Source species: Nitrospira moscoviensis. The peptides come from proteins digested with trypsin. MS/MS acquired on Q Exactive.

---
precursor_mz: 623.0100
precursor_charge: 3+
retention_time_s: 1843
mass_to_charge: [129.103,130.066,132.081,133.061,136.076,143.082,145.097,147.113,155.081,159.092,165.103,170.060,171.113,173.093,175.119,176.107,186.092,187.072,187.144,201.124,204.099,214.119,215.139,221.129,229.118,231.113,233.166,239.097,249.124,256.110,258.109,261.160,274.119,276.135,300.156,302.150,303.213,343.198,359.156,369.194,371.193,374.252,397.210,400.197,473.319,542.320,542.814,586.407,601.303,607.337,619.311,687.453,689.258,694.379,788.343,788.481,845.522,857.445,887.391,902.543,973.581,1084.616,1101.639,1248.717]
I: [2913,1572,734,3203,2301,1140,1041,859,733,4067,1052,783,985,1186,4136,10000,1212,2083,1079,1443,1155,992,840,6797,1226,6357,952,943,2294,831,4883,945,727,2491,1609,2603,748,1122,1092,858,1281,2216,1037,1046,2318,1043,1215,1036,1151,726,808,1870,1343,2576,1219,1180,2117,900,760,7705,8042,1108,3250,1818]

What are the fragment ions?
175.119 [y1 +R] | 303.213 [y2 +K] | 374.252 [y3 +A] | 473.319 [y4 +V] | 586.407 [y5 +L] | 687.453 [y6 +T] | 845.522 [y8 +GT] | 902.543 [y9 +G] | 973.581 [y10 +A] | 1101.639 [y11 +Q] | 1248.717 [y12 +F] | 249.124 [b2 +FT] | 619.311 [b6] | 1084.616 [y11-NH3] | 542.320 [y11-H2O²⁺] | 542.814 [y11-NH3²⁺] | 231.113 [b2-H2O] | 302.150 [b3-H2O] | 601.303 [b6-H2O] | 221.129 [a2] | 143.082 [int AA] | 145.097 [int TA-CO] | 155.081 [int TA-H2O] | 171.113 [int VA] | 173.093 [int TA] | 187.072 [int AD] | 187.144 [int TL-CO] | 201.124 [int DL-CO] | 215.139 [int TL] | 229.118 [int DL] | 233.166 [int LF-CO] | 258.109 [int AAD] | 261.160 [int LF] | 276.135 [int FQ] | 300.156 [int ADL] | 359.156 [int TAAD] | 371.193 [int AADL]

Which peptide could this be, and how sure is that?
FTAADLFQAGGTTLVAKR, high, 99%

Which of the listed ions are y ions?
y1, y2, y3, y4, y5, y6, y8, y9, y10, y11 and y12.

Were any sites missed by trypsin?
Missed after K17; count 1.

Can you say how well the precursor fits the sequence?
The theoretical value, m/z 623.0073, yields a relative error of +4.4 ppm.